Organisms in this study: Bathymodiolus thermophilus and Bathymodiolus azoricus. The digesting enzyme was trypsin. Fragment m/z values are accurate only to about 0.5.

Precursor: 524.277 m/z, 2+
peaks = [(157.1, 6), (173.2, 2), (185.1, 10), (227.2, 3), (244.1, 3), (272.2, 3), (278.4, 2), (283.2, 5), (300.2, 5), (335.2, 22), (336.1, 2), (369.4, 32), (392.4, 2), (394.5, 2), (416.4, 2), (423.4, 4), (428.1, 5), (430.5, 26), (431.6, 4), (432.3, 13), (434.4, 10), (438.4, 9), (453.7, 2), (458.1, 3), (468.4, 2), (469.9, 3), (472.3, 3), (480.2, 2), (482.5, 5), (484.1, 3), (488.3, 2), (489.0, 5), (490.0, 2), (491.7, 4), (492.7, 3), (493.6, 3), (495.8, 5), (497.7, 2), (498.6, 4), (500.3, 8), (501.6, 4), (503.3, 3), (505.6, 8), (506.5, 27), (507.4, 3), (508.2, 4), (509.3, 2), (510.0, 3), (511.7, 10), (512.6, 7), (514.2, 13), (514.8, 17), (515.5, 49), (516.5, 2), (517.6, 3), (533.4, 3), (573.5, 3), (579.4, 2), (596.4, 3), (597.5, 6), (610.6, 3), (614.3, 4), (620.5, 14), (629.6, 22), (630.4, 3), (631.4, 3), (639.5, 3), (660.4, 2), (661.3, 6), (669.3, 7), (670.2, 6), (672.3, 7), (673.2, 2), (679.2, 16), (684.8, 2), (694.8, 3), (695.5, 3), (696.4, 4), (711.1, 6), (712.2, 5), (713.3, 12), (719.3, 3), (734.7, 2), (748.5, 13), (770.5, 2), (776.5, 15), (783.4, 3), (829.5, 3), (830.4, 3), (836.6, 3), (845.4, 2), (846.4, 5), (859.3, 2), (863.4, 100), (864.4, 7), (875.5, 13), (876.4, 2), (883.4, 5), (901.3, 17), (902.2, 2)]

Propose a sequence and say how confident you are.
AIDQSVVGMK
P(correct): 99%
Could also be: none close

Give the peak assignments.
[(335.2, "y3 +GMK"), (434.4, "y4 +V"), (620.5, "y6 +SV"), (748.5, "y7 +Q"), (863.4, "y8 +D"), (432.3, "y8^2"), (185.1, "b2 +AI"), (300.2, "b3 +D"), (428.1, "b4 +Q"), (614.3, "b6 +SV"), (713.3, "b7 +V"), (770.5, "b8 +G"), (901.3, "b9 +M"), (845.4, "y8-18"), (596.4, "b6-18"), (696.4, "b7-17"), (157.1, "a2"), (272.2, "a3"), (515.5, "prec-18^2"), (864.4, "y8 iso1"), (902.2, "b9 iso1")]

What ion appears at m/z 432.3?
The peak at m/z 432.3 is assigned to y8^2, which represents the last 8 residues (DQSVVGMK), charge 2+.

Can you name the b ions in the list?
b2, b3, b4, b6, b7, b8 and b9.